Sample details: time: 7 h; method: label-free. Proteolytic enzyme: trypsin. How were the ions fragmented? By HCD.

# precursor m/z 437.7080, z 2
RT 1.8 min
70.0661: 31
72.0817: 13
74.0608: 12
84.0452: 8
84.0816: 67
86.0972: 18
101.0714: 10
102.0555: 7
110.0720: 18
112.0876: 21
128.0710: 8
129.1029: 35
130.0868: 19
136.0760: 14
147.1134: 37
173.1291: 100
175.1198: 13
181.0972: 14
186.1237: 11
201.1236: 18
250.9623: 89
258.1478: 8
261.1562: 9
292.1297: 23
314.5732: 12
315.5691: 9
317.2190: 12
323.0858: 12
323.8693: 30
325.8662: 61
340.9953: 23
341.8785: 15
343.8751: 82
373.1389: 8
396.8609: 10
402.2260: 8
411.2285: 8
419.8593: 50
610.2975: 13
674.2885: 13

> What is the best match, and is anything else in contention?
TVEM[Oxidation]HNK
Estimated confidence: 0.98

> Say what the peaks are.
y1 at 147.1134 | y2 at 261.1562 | y5 at 674.2885 | b2 at 201.1236 | y1-H2O at 129.1029 | y1-NH3 at 130.0868 | y5-CH4SO at 610.2975 | a1 at 74.0608 | a2 at 173.1291 | immonium V at 72.0817 | immonium E-H2O at 84.0452 | immonium K-NH3 at 84.0816 | immonium E at 102.0555 | immonium H at 110.0720

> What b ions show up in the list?
b2.